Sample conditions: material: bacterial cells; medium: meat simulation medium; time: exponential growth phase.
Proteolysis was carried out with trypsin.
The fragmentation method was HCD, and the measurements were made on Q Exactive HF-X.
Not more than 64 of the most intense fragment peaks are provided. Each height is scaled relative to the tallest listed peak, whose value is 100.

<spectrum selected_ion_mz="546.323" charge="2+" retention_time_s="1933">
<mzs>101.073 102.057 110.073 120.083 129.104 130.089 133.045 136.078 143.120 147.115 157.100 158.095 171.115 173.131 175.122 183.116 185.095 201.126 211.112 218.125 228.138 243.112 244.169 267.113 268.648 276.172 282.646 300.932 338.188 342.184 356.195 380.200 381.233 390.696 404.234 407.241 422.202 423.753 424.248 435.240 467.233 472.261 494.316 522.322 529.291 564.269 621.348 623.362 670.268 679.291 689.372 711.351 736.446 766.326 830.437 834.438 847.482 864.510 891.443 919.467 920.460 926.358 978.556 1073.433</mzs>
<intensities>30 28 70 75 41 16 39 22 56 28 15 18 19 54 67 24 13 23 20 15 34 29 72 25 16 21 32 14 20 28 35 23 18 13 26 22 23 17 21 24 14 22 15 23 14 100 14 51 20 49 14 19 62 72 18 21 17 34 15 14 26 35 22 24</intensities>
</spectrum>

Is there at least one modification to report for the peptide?
No.

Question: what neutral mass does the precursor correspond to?
In daltons, 1090.631, from (m/z − 1.00728) × 2.

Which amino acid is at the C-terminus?
Lysine, i.e. K.

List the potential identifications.
INQIELHPK
Estimated probability: 0.99

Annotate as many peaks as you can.
| m/z | ion |
|---|---|
| 101.073 | Imm-Q |
| 102.057 | Imm-E |
| 110.073 | Imm-H |
| 129.104 | y1-H2O+ |
| 130.089 | y1-NH3+ |
| 147.115 | y1+ |
| 211.112 | b2-NH3+ |
| 228.138 | b2+ |
| 244.169 | y2+ |
| 338.188 | b3-H2O+ |
| 356.195 | b3+ |
| 380.200 | int. ELH |
| 381.233 | y3+ |
| 423.753 | y7-H2O++ |
| 424.248 | y7-NH3++ |
| 494.316 | y4+ |
| 623.362 | y5+ |
| 736.446 | y6+ |
| 847.482 | y7-NH3+ |
| 864.510 | y7+ |
| 978.556 | y8+ |

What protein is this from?
Aldo/keto reductase (CNY62_03035, A0A1D2L5Q5, Brochothrix thermosphacta), residues 159 to 167; it is shared, with other genes numbering 1.

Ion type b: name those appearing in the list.
b2 and b3.

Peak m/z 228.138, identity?
The peak at m/z 228.138 is assigned to b2+, which represents the first 2 residues (IN), charge 1+.

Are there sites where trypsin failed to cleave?
None present.